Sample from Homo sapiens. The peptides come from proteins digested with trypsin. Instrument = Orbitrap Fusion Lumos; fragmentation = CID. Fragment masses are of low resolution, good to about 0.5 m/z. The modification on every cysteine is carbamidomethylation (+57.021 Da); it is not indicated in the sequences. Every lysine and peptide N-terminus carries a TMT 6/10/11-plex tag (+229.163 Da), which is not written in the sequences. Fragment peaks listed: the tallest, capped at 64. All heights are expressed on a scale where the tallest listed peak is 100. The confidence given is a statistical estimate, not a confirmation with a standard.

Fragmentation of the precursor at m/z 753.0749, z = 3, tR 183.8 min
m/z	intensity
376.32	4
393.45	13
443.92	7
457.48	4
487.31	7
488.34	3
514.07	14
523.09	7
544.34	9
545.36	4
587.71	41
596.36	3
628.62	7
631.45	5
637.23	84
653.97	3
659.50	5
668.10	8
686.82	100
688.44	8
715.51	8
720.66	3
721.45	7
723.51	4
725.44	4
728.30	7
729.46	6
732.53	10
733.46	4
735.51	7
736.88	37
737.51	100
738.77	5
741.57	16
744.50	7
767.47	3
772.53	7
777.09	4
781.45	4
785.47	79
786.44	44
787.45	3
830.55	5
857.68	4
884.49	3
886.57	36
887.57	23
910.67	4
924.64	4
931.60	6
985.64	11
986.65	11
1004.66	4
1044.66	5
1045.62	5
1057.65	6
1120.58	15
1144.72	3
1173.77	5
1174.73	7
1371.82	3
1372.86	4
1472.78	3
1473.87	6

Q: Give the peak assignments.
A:
m/z 393.45: y9^2+
m/z 443.92: y10^2+
m/z 487.31: y5
m/z 514.07: b7-18^2+
m/z 544.34: y6
m/z 545.36: y6 iso1
m/z 631.45: y7
m/z 637.23: b9^2+
m/z 686.82: b10^2+
m/z 688.44: y8
m/z 736.88: b11^2+
m/z 767.47: y9-18
m/z 785.47: y9
m/z 786.44: y9 iso1
m/z 830.55: b5
m/z 857.68: b14^2+
m/z 886.57: y10
m/z 887.57: y10 iso1
m/z 931.60: b6
m/z 985.64: y11
m/z 1004.66: b18-18^2+
m/z 1044.66: b7
m/z 1173.77: b8
m/z 1371.82: b10

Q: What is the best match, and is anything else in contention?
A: LLCDVTIEVVTPGSGPGTGR
Confidence: 99%

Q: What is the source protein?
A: Kelch repeat and BTB domain-containing protein 6 (KBTBD6, Q86V97), residues 61 to 80; it is shared, with other genes numbering 1.

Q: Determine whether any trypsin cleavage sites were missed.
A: None.